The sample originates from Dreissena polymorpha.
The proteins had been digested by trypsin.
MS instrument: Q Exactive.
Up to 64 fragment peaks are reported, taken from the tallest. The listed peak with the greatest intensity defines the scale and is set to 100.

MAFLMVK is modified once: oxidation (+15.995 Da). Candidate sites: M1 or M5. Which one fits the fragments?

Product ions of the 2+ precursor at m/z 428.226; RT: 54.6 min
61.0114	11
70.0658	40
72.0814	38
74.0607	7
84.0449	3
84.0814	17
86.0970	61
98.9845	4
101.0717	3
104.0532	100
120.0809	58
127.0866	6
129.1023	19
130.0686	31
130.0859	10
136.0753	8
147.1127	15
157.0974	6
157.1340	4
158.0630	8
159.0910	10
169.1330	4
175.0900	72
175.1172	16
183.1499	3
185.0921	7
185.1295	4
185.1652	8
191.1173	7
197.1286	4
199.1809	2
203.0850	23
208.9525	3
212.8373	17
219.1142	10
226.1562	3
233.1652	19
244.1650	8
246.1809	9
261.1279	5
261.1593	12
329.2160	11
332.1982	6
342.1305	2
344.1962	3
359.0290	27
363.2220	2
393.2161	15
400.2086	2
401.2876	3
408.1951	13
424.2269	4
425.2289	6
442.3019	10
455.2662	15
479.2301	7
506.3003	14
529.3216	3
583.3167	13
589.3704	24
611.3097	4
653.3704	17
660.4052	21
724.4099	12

With the modification on M5 there is a fit to b2 at 203.0850, y3 at 393.2161 and y5 at 653.3704; with it on M1 there is not. The site is M5: MAFLM(ox)VK.

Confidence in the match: 0.99
Fragment ions: 72.0814 Imm-V, 84.0814 Imm-K-17, 86.0970 Imm-L/I, 104.0532 Imm-M, 120.0809 Imm-F, 129.1023 y1-18, 130.0859 y1-17, 147.1127 y1, 175.0900 a2, 191.1173 AF-28 internal, 203.0850 b2, 219.1142 AF internal, 233.1652 FL-28 internal, 246.1809 y2, 261.1279 LM(ox) internal, 261.1593 FL internal, 329.2160 y3-64, 332.1982 AFL internal, 393.2161 y3, 408.1951 FLM(ox) internal, 442.3019 y4-64, 479.2301 AFLM(ox) internal, 506.3003 y4, 589.3704 y5-64, 653.3704 y5, 660.4052 y6-64, 724.4099 y6